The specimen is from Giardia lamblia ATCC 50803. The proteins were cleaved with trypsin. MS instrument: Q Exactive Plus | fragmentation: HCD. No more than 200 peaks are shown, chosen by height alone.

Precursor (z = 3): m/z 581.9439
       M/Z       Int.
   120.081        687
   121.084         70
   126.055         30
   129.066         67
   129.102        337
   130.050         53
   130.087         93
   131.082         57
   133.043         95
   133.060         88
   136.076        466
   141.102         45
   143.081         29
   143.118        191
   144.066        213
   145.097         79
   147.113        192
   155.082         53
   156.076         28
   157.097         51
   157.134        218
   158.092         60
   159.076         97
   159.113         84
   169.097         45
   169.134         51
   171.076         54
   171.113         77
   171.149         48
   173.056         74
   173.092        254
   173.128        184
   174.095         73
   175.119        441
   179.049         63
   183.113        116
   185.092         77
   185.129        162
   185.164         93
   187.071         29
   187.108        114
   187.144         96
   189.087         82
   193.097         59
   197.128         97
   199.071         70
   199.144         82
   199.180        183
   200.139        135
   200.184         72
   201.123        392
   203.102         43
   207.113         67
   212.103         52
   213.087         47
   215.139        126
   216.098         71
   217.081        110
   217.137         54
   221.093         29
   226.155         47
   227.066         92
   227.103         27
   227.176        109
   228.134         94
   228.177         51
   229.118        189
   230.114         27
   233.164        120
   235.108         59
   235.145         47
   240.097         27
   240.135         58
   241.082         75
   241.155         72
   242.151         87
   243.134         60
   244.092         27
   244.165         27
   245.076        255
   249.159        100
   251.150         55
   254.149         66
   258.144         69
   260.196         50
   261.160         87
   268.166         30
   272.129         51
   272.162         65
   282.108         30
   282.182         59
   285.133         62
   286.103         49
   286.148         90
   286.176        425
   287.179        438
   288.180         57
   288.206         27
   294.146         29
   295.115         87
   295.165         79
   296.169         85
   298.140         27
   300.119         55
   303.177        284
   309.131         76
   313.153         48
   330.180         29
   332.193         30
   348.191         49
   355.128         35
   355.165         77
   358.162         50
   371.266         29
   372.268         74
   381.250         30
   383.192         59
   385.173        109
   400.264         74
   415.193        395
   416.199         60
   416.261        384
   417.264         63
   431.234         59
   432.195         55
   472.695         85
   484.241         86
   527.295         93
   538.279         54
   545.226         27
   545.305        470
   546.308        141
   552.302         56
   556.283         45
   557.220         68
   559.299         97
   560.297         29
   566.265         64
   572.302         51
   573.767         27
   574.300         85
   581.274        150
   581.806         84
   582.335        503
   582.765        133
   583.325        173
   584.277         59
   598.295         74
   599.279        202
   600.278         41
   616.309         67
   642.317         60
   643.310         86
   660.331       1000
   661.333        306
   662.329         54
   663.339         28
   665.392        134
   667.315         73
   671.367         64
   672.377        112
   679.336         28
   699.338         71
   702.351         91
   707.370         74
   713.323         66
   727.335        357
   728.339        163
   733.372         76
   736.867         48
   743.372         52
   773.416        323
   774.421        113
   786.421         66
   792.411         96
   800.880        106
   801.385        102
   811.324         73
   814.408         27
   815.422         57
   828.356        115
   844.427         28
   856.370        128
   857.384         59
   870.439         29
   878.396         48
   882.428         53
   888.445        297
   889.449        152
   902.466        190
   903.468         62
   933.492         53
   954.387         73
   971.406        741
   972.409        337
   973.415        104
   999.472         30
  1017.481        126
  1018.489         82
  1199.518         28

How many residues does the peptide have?
Peptide length = 14 residues.

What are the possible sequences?
* [Acetyl]-TDRPSQEDLDELQR [0.99]

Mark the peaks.
175.119 y1 | 303.177 y2 | 416.261 y3 | 545.305 y4 | 660.331 y5 | 773.416 y6 | 888.445 y7 | 1017.481 y8 | 743.372 y12^2 | 800.880 y13^2 | 144.066 b1 | 415.193 b3 | 599.279 b5 | 727.335 b6 | 971.406 b8 | 1199.518 b10 | 158.092 y1-NH3 | 286.148 y2-NH3 | 527.295 y4-H2O | 642.317 y5-H2O | 643.310 y5-NH3 | 870.439 y7-H2O | 999.472 y8-H2O | 241.082 b2-H2O | 355.165 b6-H2O^2 | 954.387 b8-NH3 | 699.338 a6 | 313.153 int. PSQ | 358.162 int. EDL | 557.220 int. PSQED | 416.199 b3 M+1 | 417.264 y3 M+1 | 546.308 y4 M+1 | 600.278 b5 M+1 | 661.333 y5 M+1 | 728.339 b6 M+1 | 774.421 y6 M+1 | 801.385 y13^2 M+1 | 889.449 y7 M+1 | 972.409 b8 M+1 | 973.415 b8 M+2 | 1018.489 y8 M+1

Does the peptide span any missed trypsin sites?
Zero missed sites.

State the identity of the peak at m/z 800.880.
The peak at m/z 800.880 is assigned to y13^2, which represents the last 13 residues (DRPSQEDLDELQR), charge 2+.

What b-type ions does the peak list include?
b1, b3, b5, b6, b8 and b10.

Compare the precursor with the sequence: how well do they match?
Theory gives m/z 581.9430; the error is then +1.6 ppm.